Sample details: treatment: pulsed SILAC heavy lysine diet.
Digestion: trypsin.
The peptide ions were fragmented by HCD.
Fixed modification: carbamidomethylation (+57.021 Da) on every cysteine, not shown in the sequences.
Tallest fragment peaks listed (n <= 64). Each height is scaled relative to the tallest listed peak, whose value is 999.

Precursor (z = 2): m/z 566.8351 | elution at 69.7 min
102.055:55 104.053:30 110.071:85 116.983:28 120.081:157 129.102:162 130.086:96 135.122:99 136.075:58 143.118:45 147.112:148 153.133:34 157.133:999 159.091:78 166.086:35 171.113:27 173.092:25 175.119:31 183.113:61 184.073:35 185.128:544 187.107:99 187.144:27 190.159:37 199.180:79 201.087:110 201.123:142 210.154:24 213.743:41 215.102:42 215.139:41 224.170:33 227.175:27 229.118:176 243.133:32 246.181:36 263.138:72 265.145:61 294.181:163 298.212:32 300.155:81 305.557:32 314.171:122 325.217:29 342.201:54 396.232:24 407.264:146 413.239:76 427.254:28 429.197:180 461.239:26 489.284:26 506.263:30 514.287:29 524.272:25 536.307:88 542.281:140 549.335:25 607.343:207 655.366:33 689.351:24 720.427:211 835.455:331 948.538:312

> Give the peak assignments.
| m/z | ion |
|---|---|
| 102.055 | E immonium |
| 120.081 | F immonium |
| 129.102 | y1-H2O+ |
| 130.086 | y1-NH3+ |
| 147.112 | y1+ |
| 157.133 | a2+ |
| 173.092 | int. AE-CO |
| 185.128 | b2+ |
| 199.180 | int. LL-CO |
| 201.087 | int. AE |
| 201.123 | int. LD-CO |
| 215.139 | int. EL-CO |
| 227.175 | int. LL |
| 229.118 | int. LD |
| 243.133 | int. EL |
| 294.181 | y2+ |
| 298.212 | b3+ |
| 300.155 | int. DIA |
| 314.171 | int. IAE |
| 342.201 | int. LLD |
| 407.264 | y3+ |
| 413.239 | b4+ |
| 427.254 | int. IAEL |
| 429.197 | int. DIAE |
| 461.239 | int. AELF |
| 536.307 | y4+ |
| 607.343 | y5+ |
| 720.427 | y6+ |
| 835.455 | y7+ |
| 948.538 | y8+ |

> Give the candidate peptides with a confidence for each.
ALLDIAELFK (0.99)

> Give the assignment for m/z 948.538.
m/z 948.538 is assigned as y8+, that is, the last 8 residues (LDIAELFK), charge 1+.

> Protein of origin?
Carnitine O-palmitoyltransferase 1, muscle isoform (Cpt1b, Q924X2), residues 757 to 766.

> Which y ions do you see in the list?
y1, y2, y3, y4, y5, y6, y7 and y8.

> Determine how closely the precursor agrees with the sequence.
Error in ppm: +1.5 (calculated m/z 566.8343).